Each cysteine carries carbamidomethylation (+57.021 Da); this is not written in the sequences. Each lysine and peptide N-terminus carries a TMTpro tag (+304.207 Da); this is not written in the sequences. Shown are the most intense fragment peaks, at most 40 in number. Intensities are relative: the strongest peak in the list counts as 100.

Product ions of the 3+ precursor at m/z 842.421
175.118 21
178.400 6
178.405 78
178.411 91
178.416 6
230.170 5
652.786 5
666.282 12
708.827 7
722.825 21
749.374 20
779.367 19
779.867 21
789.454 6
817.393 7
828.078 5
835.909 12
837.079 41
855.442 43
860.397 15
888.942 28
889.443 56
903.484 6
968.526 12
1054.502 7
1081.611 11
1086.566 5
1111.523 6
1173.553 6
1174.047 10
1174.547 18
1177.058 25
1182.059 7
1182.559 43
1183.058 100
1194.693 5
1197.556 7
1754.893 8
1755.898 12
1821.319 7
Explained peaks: 175.118 is y1; 855.442 is y7; 968.526 is y8; 1081.611 is y9; 1194.693 is y10; 1754.893 is y15; 1755.898 is y15 iso1
Sequences that fit:
1. NTNDANSCQIIIPQNQVNR and a sodium ion in place of a proton (+21.982 Da), position not fixed by the fragments: toss-up
Observed mass: 2524.241 Da

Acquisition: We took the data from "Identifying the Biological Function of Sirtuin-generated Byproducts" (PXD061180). The sample derives from Homo sapiens. Sample details: strain: HCT116; material: cell lysate; extract: soluble fraction after 48-58 °C heat gradient; multiplexed treatments: water control, O-acetyl-ADP-ribose, ADP-ribose, nicotinamide, NAD, AMP (1 mM each). Cleaved with trypsin. The mass spectrometer used was Orbitrap Fusion Lumos, with HCD as the fragmentation method.